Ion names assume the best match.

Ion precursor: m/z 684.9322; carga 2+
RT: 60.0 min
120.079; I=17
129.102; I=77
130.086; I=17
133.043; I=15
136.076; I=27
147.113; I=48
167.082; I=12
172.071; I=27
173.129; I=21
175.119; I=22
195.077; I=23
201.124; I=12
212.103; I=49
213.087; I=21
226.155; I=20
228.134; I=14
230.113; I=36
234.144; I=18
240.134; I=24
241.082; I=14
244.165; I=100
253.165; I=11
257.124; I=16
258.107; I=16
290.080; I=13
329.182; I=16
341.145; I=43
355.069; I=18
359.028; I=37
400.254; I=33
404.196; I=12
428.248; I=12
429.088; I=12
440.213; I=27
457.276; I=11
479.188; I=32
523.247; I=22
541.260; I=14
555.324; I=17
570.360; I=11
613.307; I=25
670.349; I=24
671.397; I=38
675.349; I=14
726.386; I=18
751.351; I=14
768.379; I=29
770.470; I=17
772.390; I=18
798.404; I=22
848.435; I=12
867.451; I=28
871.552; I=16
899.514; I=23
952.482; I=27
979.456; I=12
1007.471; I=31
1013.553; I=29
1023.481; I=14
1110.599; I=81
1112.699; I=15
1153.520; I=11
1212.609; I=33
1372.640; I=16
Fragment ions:
147.113  y1
871.552  y8
1112.699  y10
129.102  y1-H2O
130.086  y1-NH3
570.360  y5-H2O
240.134  b2-NH3
Possible peptides:
1. KQQIVLATQLVK: 0.90
Calculated monoisotopic mass: 1367.8500 Da; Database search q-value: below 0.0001; Order not shown by the fragments: K1-Q2, Q3-I4, V5-V11

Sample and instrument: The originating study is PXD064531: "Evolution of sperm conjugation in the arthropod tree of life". Recorded for this sample: organism: Cuerna striata; material: spermatostyles (pooled from several males); extract: SDS-PAGE gel slice, in-gel tryptic digest; fraction: gel slice 3. Protease: trypsin. MS used: Orbitrap Fusion Lumos.